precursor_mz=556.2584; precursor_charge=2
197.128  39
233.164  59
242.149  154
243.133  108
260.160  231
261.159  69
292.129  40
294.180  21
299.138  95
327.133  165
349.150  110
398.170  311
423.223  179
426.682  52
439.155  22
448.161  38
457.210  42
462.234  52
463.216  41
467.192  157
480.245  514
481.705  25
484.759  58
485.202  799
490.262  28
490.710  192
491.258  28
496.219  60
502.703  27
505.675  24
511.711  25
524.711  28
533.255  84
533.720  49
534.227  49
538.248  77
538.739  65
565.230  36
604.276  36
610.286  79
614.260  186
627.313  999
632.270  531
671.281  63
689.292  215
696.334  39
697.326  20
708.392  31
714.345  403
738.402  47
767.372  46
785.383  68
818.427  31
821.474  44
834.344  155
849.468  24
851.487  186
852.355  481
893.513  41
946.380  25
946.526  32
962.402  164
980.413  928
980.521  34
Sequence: YYASFGYQI
Posterior probability: 99%
Next best: none close
Modifications: none
Monoisotopic mass: 1110.5022 Da
Precursor error: +0.0 ppm
Explained intensity: 82%
Protein match: 1,4-alpha-glucan-branching enzyme (GBE1, Q04446)
Species: Homo sapiens
Neutral mass: 1110.502 Da
Residues whose order the peaks leave open: none
Explained peaks:
  242.149 y2-H2O
  243.133 y2-NH3
  260.160 y2
  292.129 internal YQ
  299.138 a2
  327.133 b2
  349.150 internal GYQ
  398.170 b3
  423.223 y3
  457.210 a4
  462.234 y4-H2O
  463.216 y4-NH3
  467.192 b4-H2O
  480.245 y4
  485.202 b4
  496.219 internal FGYQ
  604.276 a5
  610.286 y5-NH3
  614.260 b5-H2O
  627.313 y5
  632.270 b5
  671.281 b6-H2O
  689.292 b6
  696.334 y6-H2O
  714.345 y6
  767.372 y7-H2O
  785.383 y7
  834.344 b7-H2O
  852.355 b7
  962.402 b8-H2O
  980.413 b8

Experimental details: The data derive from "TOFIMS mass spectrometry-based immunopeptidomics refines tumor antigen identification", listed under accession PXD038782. In terms of species, the sample is from Homo sapiens. The peptides were not produced by a protease digestion step. The method of fragmentation was CID.